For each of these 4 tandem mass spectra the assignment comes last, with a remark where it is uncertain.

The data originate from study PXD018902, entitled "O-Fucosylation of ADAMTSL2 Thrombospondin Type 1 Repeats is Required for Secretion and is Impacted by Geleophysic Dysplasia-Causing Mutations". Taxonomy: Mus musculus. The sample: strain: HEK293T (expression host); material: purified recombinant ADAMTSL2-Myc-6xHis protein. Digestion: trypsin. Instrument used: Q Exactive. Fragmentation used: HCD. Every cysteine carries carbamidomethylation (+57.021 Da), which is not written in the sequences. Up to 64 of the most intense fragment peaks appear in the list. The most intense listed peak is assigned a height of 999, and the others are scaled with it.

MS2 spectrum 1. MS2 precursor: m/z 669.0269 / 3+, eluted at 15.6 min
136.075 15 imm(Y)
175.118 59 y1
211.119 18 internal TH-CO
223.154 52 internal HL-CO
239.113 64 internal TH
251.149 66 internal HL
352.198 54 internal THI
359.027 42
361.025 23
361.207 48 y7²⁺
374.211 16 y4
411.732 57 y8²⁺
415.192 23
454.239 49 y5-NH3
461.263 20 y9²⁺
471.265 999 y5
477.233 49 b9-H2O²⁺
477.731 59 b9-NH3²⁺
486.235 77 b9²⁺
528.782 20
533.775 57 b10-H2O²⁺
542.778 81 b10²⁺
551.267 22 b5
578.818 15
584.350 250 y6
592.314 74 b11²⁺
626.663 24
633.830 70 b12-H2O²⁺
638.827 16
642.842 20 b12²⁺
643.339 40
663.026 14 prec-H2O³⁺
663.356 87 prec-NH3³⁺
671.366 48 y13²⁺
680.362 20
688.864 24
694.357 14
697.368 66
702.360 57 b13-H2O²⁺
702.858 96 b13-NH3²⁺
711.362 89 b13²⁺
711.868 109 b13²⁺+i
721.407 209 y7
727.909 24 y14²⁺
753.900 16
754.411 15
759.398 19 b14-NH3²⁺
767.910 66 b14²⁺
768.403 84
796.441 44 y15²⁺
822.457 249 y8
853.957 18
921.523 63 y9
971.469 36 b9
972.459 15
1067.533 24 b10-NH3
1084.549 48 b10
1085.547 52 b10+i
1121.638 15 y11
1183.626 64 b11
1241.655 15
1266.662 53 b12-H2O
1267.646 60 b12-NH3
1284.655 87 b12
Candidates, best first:
#1 KGNNHLGYSLVTHIPAGAR (0.99)
Formula: C88H141N29O25
Calculated monoisotopic mass: 2004.0653 Da
Mass error: -3.2 ppm
Bonds covered: 12 of 18
Residues the ladder does not order: K1-N4, G7-Y8, A16-A18

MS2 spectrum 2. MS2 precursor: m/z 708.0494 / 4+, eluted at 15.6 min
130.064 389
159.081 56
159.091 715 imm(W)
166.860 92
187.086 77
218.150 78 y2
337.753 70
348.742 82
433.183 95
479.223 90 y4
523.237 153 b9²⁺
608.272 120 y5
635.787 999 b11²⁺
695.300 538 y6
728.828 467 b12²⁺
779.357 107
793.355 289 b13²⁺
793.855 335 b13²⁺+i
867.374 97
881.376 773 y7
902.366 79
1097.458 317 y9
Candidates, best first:
#1 KTCRNPACGPQWEM[Oxidation]SEWSECTAK (0.90)
Formula: C116H177N35O40S4
Calculated monoisotopic mass: 2828.1775 Da
Mass error: -3.2 ppm
Bonds covered: 10 of 22
Residues the ladder does not order: K1-G9, P10-Q11, S15-E16, C20-T21, A22-K23

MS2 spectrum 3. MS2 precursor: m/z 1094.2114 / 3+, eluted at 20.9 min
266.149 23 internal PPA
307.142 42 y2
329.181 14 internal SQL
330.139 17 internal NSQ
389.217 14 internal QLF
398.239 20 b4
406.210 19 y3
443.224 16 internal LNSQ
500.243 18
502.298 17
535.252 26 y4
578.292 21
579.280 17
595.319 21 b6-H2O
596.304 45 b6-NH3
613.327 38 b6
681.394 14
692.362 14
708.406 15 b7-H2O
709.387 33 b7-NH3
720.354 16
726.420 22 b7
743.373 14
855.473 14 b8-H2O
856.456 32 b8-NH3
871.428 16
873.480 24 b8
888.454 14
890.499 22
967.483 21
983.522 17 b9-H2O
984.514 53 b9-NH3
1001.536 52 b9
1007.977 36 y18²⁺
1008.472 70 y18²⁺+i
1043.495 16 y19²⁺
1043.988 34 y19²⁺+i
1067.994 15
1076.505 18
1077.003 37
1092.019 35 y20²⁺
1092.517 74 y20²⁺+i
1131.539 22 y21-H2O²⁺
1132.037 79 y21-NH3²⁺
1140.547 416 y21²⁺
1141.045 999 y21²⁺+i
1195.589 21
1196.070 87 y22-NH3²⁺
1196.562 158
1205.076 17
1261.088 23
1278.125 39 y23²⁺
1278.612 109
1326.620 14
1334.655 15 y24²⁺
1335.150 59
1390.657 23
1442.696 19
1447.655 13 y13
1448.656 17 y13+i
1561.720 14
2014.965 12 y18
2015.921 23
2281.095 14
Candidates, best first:
#1 LGLNSQLFQPPAPEVELGPSRGQESNEVCK (0.90)
Formula: C141H226N40O48S
Calculated monoisotopic mass: 3279.6194 Da
Mass error: -2.1 ppm
Bonds covered: 12 of 29
Residues the ladder does not order: L1-N4, S5-Q6, P13-L17, G18-N26, C29-K30

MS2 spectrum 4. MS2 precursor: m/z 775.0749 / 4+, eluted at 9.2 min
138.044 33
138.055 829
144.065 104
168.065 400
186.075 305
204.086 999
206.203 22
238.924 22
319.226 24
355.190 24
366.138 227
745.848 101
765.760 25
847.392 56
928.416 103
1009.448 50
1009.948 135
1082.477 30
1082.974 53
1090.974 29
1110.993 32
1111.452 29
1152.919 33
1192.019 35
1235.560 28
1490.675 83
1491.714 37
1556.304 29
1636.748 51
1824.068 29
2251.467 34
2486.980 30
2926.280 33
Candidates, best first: none found